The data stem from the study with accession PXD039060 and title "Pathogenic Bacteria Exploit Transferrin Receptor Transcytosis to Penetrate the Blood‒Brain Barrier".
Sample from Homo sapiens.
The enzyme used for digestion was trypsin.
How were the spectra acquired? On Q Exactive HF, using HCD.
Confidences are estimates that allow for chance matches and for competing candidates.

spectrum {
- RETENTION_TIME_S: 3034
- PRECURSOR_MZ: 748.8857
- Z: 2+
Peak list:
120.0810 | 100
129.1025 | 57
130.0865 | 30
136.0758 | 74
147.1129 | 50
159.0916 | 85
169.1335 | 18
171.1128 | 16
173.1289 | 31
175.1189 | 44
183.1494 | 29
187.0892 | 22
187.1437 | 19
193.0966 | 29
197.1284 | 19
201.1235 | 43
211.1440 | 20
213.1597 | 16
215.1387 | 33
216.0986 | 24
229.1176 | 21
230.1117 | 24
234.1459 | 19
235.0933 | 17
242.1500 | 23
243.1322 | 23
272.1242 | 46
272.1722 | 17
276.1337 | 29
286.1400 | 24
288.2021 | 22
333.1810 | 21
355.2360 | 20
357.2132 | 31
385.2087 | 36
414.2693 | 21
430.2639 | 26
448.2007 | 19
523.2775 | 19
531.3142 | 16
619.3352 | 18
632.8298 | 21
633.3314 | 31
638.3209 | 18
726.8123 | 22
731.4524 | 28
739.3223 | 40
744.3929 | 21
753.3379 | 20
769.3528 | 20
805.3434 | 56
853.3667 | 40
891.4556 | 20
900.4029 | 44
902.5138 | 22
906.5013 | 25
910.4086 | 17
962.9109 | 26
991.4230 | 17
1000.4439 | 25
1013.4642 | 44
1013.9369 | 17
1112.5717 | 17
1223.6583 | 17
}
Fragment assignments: {"147.11": "y1+ +K", "234.15": "y2+ +S", "430.26": "y4+ +PV", "531.31": "y5+ +T", "906.50": "y8+ +FLD", "129.10": "y1-H2O+", "130.09": "y1-NH3+", "235.09": "a2+", "120.08": "immonium F"}
First choice: MMSQLFLDTPVSK (0.90)
Modifications: none
Chemical formula: C66H109N15O20S2
Calculated monoisotopic mass: 1495.7415 Da
Share of listed intensity explained: 18%
Bond coverage: 5 of 12
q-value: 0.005
Stretches of unproven order: M1-L5, F6-D8, P10-V11